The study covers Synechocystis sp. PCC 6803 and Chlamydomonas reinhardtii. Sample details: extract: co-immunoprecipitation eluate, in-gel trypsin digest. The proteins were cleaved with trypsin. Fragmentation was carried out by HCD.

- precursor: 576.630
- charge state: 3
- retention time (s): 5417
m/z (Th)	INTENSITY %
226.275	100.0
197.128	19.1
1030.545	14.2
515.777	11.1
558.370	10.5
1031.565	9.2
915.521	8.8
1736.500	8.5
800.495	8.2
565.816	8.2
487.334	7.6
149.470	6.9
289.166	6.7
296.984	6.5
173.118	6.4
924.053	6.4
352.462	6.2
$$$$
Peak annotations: 487.334 -> y(4)+, 558.370 -> y(5)+ +A, 800.495 -> y(7)+ +EL, 915.521 -> y(8)+ +D, 1030.545 -> y(9)+ +D, 515.777 -> y(9)++, 197.128 -> a(2)+
Proposed sequence: [-17.0265]-QLESGTVDDELAALKR (0.90)
Calculated monoisotopic mass: 1726.8737 Da | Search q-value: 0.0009 | Protein: Chloroplast vesicle-inducing protein in plastids 1 (CHLRE_13g583550v5, Q66YD0) | Organism: Chlamydomonas reinhardtii | Measured neutral mass: 1726.868 Da